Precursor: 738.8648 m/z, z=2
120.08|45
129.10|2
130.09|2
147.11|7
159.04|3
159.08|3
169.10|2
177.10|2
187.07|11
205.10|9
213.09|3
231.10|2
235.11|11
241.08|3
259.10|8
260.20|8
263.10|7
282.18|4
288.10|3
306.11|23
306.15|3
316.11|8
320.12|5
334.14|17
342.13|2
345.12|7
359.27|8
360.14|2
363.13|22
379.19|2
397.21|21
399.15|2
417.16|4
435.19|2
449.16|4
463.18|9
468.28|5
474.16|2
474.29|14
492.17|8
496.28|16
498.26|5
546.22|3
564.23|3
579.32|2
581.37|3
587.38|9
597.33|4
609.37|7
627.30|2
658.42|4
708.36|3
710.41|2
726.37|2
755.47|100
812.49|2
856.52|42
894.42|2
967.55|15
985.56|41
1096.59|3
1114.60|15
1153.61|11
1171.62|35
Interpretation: [Carbamyl]-DFGEETPALDVLK
Assignment confidence: 0.75
Labelled peaks: imm. F = 120.08; y1-H2O = 129.10; y1-NH3 = 130.09; y1 = 147.11; b1 = 159.04; int. GE-CO = 159.08; int. PA = 169.10; int. FG-CO = 177.10; int. GE = 187.07; int. FG = 205.10; int. ET-H2O = 213.09; int. ET = 231.10; y2 = 260.20; int. PAL = 282.18; b2-H2O = 288.10; b2 = 306.11; int. GEE = 316.11; int. FGE = 334.14; int. EET-H2O = 342.13; b3-H2O = 345.12; y3 = 359.27; int. EET = 360.14; b3 = 363.13; int. PALD = 397.21; int. GEET = 417.16; int. FGEE = 463.18; b4-H2O = 474.16; y4 = 474.29; b4 = 492.17; int. PALDV = 496.28; y5 = 587.38; y6 = 658.42; y7 = 755.47; y8 = 856.52; y9-H2O = 967.55; y9 = 985.56; y10-H2O = 1096.59; y10 = 1114.60; y11-H2O = 1153.61; y11 = 1171.62

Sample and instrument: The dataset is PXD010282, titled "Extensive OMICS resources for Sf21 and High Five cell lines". Species listed for the study: Spodoptera frugiperda and Trichoplusia ni. Recorded for this sample: strain: High Five; material: cells; extract: tryptic peptides, high pH reversed-phase prefractionated; method: MaxQuant Andromeda peak list, HCD FTMS. Protein digestion was performed with trypsin. These are deconvoluted peaks, so an ion of higher charge, the precursor included, can appear at its 1+ m/z.